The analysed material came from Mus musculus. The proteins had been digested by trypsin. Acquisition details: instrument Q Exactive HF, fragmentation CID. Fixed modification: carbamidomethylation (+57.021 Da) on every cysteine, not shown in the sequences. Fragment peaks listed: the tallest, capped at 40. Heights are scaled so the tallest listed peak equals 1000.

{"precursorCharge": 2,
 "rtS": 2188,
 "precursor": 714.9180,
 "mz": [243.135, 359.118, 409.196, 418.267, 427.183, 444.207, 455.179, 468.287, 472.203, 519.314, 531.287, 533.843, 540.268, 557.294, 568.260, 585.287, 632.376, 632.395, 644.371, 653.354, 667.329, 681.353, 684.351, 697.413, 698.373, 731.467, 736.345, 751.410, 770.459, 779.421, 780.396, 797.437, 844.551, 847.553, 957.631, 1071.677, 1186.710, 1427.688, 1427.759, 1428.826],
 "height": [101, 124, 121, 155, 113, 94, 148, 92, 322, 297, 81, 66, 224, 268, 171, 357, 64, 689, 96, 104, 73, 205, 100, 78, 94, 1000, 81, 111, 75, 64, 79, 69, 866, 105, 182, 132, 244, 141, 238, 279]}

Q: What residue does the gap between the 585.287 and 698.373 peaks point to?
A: Here the gap is 113.086, a match for leucine or isoleucine (L/I) with its residue mass of 113.084.

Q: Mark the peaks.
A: 418.267 y4, 519.314 y5 +T, 632.395 y6 +L, 731.467 y7 +V, 844.551 y8 +L, 957.631 y9 +L, 1071.677 y10 +N, 1186.710 y11 +D, 243.135 b2 +LE, 472.203 b4 +DN, 585.287 b5 +L, 698.373 b6 +L, 797.437 b7 +V, 455.179 b4-NH3, 568.260 b5-NH3, 681.353 b6-NH3, 779.421 b7-H2O, 444.207 a4, 557.294 a5, 1428.826 precursor, 359.118 int(EDN)

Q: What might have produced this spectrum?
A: LEDNLLVLTVATK
P(correct): 99%

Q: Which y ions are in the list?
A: y4, y5, y6, y7, y8, y9, y10 and y11.

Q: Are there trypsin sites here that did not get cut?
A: No site was missed.